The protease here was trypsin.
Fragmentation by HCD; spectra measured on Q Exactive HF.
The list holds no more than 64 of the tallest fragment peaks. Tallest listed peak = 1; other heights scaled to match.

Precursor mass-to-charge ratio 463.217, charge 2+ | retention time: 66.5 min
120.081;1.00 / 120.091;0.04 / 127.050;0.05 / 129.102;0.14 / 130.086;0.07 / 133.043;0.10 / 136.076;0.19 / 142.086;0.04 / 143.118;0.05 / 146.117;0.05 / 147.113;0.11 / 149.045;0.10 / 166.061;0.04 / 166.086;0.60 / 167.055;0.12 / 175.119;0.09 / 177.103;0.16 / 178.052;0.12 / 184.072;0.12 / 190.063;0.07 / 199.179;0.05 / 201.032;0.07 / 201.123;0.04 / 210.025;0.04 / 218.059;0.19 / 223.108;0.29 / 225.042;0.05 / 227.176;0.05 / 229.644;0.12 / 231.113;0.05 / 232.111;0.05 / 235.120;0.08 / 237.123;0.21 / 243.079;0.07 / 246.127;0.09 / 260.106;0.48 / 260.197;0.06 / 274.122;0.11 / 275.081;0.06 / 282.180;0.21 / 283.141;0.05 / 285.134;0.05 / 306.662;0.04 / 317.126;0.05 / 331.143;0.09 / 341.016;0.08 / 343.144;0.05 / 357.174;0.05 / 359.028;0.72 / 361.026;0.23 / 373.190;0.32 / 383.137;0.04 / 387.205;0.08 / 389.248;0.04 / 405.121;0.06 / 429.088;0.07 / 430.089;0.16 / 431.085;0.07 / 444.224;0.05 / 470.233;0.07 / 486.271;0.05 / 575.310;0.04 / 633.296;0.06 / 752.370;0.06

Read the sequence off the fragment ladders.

Precursor (2+) at m/z 463.217: neutral mass 924.419 Da.

Take water plus a proton (19.018) as the start and read the y series from the C-terminus:
y1 166.086: +147.068 = F
y2 223.108: +57.022 = G
y3 383.137: +160.029 = C(+57.02)
Remainder from the last y ion to MH+: 542.29 = a stretch of undetermined residues

b series from the N-terminal end, starting value H+ (1.007):
b2 260.106: +259.099 = tentatively C(+57.02) + V, or M + Q, order unknown
b3 373.190: +113.084 = L/I
b4 486.271: +113.081 = L/I

Joining the ladders at b 486.271 and y 383.137: 57.03 = G

Reading, N- to C-terminus: [259.099]LLGC(cam)GF (unresolved stretches are given as masses). Leu and Ile weigh the same, so both are written L.

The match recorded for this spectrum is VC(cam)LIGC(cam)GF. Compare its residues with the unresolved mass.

VC(cam) weighs 259.099, for the gap of 259.099.
The peptide's calculated mass is 924.420 Da.

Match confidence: probable
Runners-up: VC(cam)LLGC(cam)GF: outside chance
Assigned peaks, assuming the first: F immonium 120.081, y1 166.086, b2 260.106, b3 373.190, y2 223.108, C(cam) immonium 133.043, internal IGC(cam) 331.143, internal C(cam)LI 387.205, internal GC(cam)G 275.081, a2 232.111, b4 486.271, internal C(cam)LIG 444.224, y3 383.137